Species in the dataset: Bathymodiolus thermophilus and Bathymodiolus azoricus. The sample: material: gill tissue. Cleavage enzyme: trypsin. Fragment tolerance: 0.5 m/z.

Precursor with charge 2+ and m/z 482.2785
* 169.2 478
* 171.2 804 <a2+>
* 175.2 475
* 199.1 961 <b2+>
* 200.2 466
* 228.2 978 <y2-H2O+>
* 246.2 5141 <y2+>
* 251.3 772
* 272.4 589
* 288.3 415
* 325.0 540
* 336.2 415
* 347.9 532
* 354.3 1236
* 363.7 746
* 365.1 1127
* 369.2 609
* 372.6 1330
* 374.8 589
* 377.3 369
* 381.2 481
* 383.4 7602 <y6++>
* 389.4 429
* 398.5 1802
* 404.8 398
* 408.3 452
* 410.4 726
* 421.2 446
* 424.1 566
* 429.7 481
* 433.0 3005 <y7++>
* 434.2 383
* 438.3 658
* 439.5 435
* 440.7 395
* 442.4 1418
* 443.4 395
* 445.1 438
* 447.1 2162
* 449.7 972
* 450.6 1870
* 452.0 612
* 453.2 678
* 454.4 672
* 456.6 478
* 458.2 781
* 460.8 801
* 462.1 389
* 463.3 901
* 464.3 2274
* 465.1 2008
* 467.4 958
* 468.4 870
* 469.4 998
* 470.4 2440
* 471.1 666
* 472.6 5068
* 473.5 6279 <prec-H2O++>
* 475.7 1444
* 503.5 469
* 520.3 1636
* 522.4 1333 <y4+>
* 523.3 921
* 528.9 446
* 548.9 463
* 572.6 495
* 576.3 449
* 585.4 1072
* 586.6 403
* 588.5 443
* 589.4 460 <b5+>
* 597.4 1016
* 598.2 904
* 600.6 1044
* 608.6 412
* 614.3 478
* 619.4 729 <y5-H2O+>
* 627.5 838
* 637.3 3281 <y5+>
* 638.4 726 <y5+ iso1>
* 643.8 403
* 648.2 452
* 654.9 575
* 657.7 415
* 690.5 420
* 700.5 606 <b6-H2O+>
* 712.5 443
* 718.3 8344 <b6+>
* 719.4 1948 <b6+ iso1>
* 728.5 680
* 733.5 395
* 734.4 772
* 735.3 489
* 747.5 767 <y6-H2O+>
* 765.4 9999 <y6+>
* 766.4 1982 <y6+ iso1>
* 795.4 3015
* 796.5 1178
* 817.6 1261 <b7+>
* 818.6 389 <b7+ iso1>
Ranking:
  VVKDFEVK, 0.99
PTMs: none
Elemental formula: C45H74N10O13
Calculated monoisotopic mass: 962.5437 Da
Intensity explained: 45%
Bond coverage: 7 of 7
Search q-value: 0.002
Measured neutral mass: 962.542 Da